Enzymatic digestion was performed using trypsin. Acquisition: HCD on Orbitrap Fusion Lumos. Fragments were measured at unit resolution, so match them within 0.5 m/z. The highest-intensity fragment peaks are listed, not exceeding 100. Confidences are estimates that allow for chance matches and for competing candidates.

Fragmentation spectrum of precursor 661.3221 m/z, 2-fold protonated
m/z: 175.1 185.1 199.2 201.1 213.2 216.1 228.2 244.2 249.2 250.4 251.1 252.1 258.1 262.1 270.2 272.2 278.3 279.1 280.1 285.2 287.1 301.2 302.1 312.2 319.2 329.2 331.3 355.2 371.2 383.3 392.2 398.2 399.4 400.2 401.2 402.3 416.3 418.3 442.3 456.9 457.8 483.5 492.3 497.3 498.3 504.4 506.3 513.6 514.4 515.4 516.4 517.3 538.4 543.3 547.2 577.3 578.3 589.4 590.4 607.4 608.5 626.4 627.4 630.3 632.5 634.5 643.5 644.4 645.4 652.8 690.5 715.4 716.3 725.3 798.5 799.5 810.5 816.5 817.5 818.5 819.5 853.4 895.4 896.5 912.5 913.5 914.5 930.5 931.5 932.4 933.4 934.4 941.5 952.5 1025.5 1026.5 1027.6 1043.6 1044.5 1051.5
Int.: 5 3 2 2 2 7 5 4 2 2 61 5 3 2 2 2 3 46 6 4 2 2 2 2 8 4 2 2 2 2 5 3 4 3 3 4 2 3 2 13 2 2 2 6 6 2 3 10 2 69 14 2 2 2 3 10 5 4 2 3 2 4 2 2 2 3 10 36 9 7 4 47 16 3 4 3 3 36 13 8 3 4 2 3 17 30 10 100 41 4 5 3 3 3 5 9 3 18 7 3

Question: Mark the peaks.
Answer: [(175.1, "y1"), (319.2, "y3"), (418.3, "y4"), (515.4, "y5"), (644.4, "y6"), (715.4, "y7"), (816.5, "y8"), (930.5, "y9"), (1043.6, "y10"), (279.1, "b2"), (392.2, "b3"), (506.3, "b4"), (607.4, "b5"), (244.2, "y2-H2O"), (301.2, "y3-H2O"), (497.3, "y5-H2O"), (498.3, "y5-NH3"), (626.4, "y6-H2O"), (798.5, "y8-H2O"), (912.5, "y9-H2O"), (913.5, "y9-NH3"), (456.9, "y9-H2O++"), (1026.5, "y10-NH3"), (513.6, "y10-H2O++"), (589.4, "b5-H2O"), (251.1, "a2"), (516.4, "y5 13C"), (645.4, "y6 13C"), (716.3, "y7 13C"), (817.5, "y8 13C"), (914.5, "y9-NH3 13C"), (931.5, "y9 13C"), (1027.6, "y10-NH3 13C"), (1044.5, "y10 13C")]

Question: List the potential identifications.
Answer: {"DYINTAEPVGSR": 0.99}

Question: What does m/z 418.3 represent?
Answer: m/z: 418.3 | Ion: y4 | Description: the last 4 residues (VGSR), charge 1+

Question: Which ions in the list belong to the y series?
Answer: y1, y3, y4, y5, y6, y7, y8, y9 and y10.

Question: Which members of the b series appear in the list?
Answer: b2, b3, b4 and b5.